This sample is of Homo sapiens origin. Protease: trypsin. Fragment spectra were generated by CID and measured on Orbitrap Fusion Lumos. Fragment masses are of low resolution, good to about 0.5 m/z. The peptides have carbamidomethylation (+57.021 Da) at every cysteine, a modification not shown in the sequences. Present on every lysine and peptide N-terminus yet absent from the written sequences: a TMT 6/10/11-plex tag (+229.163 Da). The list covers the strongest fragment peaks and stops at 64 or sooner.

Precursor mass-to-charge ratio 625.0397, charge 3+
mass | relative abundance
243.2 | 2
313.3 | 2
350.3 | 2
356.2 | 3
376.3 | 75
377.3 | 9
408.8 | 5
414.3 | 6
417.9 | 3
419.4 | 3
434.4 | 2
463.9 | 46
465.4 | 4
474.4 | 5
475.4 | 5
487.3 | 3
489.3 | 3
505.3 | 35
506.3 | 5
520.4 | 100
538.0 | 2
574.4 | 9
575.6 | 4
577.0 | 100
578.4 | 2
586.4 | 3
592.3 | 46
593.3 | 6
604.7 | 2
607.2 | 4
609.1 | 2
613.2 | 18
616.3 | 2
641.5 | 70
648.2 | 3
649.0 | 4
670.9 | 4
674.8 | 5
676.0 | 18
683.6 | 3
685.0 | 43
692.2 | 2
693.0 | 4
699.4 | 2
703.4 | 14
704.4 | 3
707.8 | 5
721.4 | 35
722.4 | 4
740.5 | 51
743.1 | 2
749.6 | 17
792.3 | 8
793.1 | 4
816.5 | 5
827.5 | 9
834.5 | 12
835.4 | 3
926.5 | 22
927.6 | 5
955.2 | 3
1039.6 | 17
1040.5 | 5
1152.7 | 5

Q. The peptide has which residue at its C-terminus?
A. It is lysine (K).

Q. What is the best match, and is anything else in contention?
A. NLELQVLLESEK (0.99)

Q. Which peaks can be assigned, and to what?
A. b7²⁺ 520.4 | b8²⁺ 577.0 | y1 376.3 | b9²⁺ 641.5 | b11-H2O²⁺ 740.5 | y3 592.3 | b6²⁺ 463.9 | b10²⁺ 685.0 | y4 721.4 | y2 505.3 | b6 926.5 | b10-H2O²⁺ 676.0 | b7 1039.6 | b11²⁺ 749.6 | y4-H2O 703.4 | y5 834.5 | b5 827.5 | y3-H2O 574.4 | y1 13C 377.3 | y3 13C 593.3 | y6²⁺ 474.4 | b7 13C 1040.5 | y2 13C 506.3 | y5-H2O 816.5 | b6 13C 927.6 | b8 1152.7 | y4 13C 722.4 | y3-H2O 13C 575.6 | b3 586.4 | y2-H2O 487.3 | y5 13C 835.4 | b4 699.4

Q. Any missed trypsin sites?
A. It has none.